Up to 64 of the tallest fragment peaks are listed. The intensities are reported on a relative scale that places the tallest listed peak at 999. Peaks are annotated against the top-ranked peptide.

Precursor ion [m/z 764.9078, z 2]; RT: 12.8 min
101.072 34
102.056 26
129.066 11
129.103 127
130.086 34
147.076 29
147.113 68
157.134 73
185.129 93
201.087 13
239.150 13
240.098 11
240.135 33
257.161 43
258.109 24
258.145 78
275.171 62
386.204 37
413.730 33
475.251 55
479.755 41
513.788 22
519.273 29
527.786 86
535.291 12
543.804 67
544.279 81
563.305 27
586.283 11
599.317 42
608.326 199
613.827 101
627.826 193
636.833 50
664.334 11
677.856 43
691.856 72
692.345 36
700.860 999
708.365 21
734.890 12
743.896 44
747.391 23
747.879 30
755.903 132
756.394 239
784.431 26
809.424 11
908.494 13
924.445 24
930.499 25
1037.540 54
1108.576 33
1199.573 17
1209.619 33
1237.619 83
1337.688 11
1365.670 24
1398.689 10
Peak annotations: y1+ +K 147.113, y2+ +Q 275.171, y4+ +AE 475.251, y8+ 930.499, y9++ +R 543.804, y10++ +E 608.326, y12++ +AE 708.365, b2+ +LA 185.129, b5+ +EER 599.317, b7++ +AR 413.730, b9++ +VE 527.786, b10++ +A 563.305, b11++ +E 627.826, b12++ +Q 691.856, y1-H2O+ 129.103, y1-NH3+ 130.086, y2-H2O+ 257.161, y2-NH3+ 258.145, y3-H2O+ 386.204, y5-H2O+ 586.283, y9-NH3++ 535.291, y11-NH3++ 664.334, y12-NH3+ 1398.689, b7-NH3+ 809.424, b8-NH3+ 908.494, b9-NH3+ 1037.540, b9-NH3++ 519.273, b10-NH3+ 1108.576, b11-NH3+ 1237.619, b12-NH3+ 1365.670, a2+ 157.134, parent-H2O++ 755.903, parent-NH3++ 756.394, int. AE 201.087, int. EQ-H2O 240.098, int. EQ 258.109, imm(Q) 101.072, imm(E) 102.056
Candidate sequences:
* LAEERARVEAEQK [0.99]
Modified residues: none
Precursor mass error: +0.3 ppm
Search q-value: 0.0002
Organism: Mus musculus
Order not shown by the fragments: A6-R7, V8-E9

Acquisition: Species: Mus musculus. Sample details: treatment: germ-free. The peptides result from digestion with trypsin. Fragmented using HCD.